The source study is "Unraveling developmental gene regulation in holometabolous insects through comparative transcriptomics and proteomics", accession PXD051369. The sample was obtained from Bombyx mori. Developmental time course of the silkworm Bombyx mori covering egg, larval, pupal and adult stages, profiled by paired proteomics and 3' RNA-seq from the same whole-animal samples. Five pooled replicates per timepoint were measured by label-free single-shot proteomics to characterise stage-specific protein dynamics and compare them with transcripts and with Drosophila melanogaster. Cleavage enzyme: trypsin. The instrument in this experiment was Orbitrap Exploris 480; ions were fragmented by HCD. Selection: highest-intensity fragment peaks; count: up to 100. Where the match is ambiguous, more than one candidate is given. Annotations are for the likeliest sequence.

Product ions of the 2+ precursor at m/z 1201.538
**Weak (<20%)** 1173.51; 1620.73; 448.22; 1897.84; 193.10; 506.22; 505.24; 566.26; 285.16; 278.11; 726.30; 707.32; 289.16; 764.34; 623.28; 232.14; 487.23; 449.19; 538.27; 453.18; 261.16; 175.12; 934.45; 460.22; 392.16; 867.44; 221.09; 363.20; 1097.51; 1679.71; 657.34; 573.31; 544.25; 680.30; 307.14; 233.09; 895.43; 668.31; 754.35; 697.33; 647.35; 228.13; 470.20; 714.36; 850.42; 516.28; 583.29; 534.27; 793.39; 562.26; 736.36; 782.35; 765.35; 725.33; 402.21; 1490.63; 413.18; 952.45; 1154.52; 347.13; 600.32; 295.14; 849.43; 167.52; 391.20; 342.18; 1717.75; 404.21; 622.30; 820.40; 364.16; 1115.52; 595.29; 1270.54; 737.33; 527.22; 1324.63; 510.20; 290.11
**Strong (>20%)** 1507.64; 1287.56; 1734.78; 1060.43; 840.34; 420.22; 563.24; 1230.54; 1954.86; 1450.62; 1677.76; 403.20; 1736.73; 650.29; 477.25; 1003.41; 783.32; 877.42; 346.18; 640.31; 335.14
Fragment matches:
  175.12 y1
  232.14 y2
  449.19 y4
  506.22 y5
  563.24 y6
  726.30 y7
  783.32 y8
  840.34 y9
  1003.41 y10
  1060.43 y11
  1173.51 y12
  1230.54 y13
  1287.56 y14
  1450.62 y15
  1507.64 y16
  1620.73 y17
  1677.76 y18
  1734.78 y19
  1897.84 y20
  1954.86 y21
  221.09 b2
  278.11 b3
  335.14 b4
  448.22 b5
  505.24 b6
  668.31 b7
  725.33 b8
  782.35 b9
  895.43 b10
  952.45 b11
  1115.52 b12
  1270.54 y14-NH3
  1490.63 y16-NH3
  1717.75 y19-NH3
  487.23 b6-H2O
  650.29 b7-H2O
  707.32 b8-H2O
  764.34 b9-H2O
  877.42 b10-H2O
  934.45 b11-H2O
  1097.51 b12-H2O
  1154.52 b13-H2O
  1324.63 b15-H2O
  193.10 a2
  307.14 a4
  420.22 a5
  477.25 a6
  640.31 a7
  697.33 a8
  754.35 a9
  867.44 a10
  228.13 internal-GGL
  285.16 internal-GGLG
  391.20 internal-YGGL
Shortlist: {"GYGGLGYGGLGYGGLGYGGYGGGC(cam)GR": 0.99}
Molecular formula: C106H148N30O33S
Intensity explained: 76%
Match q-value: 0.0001
Precursor neutral mass: 2401.061 Da
Residues whose order the peaks leave open: G1-Y2, G23-C24